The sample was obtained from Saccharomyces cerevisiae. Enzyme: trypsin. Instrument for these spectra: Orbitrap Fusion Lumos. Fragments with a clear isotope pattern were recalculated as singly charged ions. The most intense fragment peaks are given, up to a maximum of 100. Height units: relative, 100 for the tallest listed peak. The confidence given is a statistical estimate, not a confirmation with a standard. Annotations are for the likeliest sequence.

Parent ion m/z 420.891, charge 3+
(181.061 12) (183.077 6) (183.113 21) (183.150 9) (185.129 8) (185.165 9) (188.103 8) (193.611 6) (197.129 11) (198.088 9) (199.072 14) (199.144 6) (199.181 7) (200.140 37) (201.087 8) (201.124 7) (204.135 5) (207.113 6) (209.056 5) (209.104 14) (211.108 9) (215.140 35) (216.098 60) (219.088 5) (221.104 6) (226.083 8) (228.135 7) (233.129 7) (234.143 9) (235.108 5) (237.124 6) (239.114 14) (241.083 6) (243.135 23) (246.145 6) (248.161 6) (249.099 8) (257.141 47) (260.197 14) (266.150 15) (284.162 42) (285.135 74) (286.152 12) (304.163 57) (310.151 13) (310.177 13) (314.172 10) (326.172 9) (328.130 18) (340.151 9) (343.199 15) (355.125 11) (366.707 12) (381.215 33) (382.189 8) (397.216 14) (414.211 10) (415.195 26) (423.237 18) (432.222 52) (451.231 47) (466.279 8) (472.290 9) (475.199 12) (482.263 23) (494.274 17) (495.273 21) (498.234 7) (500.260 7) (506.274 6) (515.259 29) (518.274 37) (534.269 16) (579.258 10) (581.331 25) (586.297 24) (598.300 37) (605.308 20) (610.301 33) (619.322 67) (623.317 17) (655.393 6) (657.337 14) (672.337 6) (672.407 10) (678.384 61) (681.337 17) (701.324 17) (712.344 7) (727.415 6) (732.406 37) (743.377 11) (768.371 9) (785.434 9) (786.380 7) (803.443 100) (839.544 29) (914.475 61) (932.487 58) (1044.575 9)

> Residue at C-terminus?
Lysine, written K.

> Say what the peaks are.
310.177,y2 +YK
381.215,y3 +A
518.274,y4 +H
619.322,y5 +T
732.406,y6 +L
366.707,y6++
803.443,y7 +A
932.487,y8 +E
216.098,b2 +TN
500.260,y4-H2O
785.434,y7-H2O
914.475,y8-H2O
198.088,b2-H2O
199.072,b2-NH3
432.222,b8-NH3++
188.103,a2
310.151,int(THA)
314.172,int(IEA)
423.237,int(ALTH)

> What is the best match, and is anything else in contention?
* TNIEALTHAYK (confidence 0.99)